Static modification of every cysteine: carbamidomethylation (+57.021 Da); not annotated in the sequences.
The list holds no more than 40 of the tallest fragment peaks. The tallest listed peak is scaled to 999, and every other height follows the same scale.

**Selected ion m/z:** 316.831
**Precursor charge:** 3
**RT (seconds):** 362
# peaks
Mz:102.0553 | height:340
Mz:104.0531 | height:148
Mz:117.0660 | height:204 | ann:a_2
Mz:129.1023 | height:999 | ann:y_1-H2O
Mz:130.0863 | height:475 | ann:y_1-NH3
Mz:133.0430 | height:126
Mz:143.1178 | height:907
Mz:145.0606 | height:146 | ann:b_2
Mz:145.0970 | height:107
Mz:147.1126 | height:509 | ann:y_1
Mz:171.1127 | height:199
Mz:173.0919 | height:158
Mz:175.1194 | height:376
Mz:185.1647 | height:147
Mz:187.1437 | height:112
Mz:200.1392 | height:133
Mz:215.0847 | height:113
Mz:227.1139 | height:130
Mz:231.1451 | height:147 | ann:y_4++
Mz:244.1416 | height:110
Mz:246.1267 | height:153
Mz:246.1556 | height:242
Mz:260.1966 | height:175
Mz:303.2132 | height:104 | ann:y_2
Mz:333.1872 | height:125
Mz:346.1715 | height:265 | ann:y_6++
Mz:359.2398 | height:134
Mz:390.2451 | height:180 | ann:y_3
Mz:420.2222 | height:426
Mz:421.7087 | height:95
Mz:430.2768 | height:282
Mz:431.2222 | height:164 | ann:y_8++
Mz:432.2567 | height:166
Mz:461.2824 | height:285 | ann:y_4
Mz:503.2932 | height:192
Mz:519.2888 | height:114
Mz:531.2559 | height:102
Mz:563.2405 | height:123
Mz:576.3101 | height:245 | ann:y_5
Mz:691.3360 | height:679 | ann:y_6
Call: SGLDDASRK
Assignment confidence: 50%
Lower-ranked matches: SGIDDASRK 50%
Neutral mass: 947.471 Da

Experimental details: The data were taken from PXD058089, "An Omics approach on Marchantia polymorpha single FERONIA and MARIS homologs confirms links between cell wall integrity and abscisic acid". The specimen is from Marchantia polymorpha. Experimental condition: run type: fraction series; material: thallus with rhizoids; pooled conditions: Tak-1, Tak-2, Mpfer-1, Mpmri-1; extract: strong cation exchange fractionation; fraction: SCX fraction 7. Proteins were digested with trypsin. These are HCD spectra acquired on Q Exactive Plus.